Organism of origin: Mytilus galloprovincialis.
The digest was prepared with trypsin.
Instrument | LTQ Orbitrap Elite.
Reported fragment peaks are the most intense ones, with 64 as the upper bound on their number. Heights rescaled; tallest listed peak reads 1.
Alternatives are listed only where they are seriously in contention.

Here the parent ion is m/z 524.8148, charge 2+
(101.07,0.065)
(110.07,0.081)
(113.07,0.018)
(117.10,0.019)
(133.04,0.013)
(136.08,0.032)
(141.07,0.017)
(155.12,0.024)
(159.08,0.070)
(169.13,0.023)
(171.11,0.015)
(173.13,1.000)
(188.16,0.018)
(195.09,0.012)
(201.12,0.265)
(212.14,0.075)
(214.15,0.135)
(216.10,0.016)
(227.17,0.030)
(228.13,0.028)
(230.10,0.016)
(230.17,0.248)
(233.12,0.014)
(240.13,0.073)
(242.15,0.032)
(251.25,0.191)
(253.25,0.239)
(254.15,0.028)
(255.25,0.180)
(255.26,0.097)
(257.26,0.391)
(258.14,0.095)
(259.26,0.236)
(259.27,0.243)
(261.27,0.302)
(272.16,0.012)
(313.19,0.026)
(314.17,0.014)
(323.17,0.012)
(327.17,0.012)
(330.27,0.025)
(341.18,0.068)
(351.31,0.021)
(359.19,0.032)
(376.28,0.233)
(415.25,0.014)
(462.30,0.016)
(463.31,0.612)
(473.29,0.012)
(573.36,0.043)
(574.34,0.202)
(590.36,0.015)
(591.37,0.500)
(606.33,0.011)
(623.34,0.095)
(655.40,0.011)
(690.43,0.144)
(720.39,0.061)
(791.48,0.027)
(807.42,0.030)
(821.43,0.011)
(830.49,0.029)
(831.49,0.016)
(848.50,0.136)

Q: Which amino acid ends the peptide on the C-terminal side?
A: K, that is, lysine.

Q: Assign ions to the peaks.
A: imm Q = 101.07, internal GT-18 = 141.07, internal GT = 159.08, internal IG = 171.11, a(2) = 173.13, b(2) = 201.12, internal QS = 216.10, internal VQ = 228.13, cleaved tag = 230.17, b(3)-18 = 240.13, internal IGT-18 = 254.15, b(3) = 258.14, internal IGT = 272.16, b(4)-18 = 341.18, b(4) = 359.19, y(1) = 376.28, y(2) = 463.31, y(3)-18 = 573.36, y(3)-17 = 574.34, y(3) = 591.37, y(4) = 690.43, y(5) = 791.48, y(6)-18 = 830.49, y(6) = 848.50

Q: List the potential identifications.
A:
1. SIGTVQSK(tmt) (99%)

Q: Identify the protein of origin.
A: Integrin alpha 8 (MGAL_10B061262, A0A8B6HS10), residues 986 to 993.

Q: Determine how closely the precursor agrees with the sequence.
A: Error +2.2 ppm vs. calculated m/z 524.8136.

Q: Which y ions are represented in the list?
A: y1, y2, y3, y4, y5 and y6.